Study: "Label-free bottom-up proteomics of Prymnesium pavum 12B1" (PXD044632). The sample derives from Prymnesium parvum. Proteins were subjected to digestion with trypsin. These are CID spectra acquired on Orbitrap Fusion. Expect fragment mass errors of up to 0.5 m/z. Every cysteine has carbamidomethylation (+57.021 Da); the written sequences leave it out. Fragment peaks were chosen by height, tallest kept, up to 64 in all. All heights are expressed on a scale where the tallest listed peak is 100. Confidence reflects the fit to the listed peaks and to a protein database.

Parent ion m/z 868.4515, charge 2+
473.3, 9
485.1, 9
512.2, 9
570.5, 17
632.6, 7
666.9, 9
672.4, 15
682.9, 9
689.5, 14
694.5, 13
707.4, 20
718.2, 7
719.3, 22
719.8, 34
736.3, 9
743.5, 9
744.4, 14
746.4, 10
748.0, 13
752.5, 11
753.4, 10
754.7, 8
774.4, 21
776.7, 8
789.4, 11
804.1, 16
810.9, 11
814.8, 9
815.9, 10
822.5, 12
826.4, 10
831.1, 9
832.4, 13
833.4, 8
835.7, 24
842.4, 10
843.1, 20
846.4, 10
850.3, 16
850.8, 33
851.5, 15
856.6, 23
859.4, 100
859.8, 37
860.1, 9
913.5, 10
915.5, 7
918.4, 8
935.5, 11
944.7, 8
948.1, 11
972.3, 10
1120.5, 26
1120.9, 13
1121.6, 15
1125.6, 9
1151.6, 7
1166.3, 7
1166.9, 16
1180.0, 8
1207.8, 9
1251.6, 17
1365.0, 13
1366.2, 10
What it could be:
1) EIEIMGQIDHPNVIK (near certain, 99%)
Formula: C76H126N20O24S | Monoisotopic mass: 1734.8975 Da | Share of listed intensity explained: 30% | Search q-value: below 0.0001 | Protein match: Protein kinase domain-containing protein (AB1Y20_015708, A0AB34K279) | Protein's organism: Prymnesium parvum | Neutral mass: 1734.888 Da | Order not fixed by the main ion series: I2-E3, G6-Q7, N12-K15
Annotation: 473.3 = y4 | 485.1 = b4 | 570.5 = y5 | 632.6 = b11 2+ | 689.5 = y6-H2O or b12 2+ | 707.4 = y6 | 804.1 = y14 2+ | 822.5 = y7 | 859.4 = parent-H2O 2+ | 918.4 = y8-NH3 | 935.5 = y8 | 1120.5 = y10 | 1251.6 = y11 | 1365.0 = y12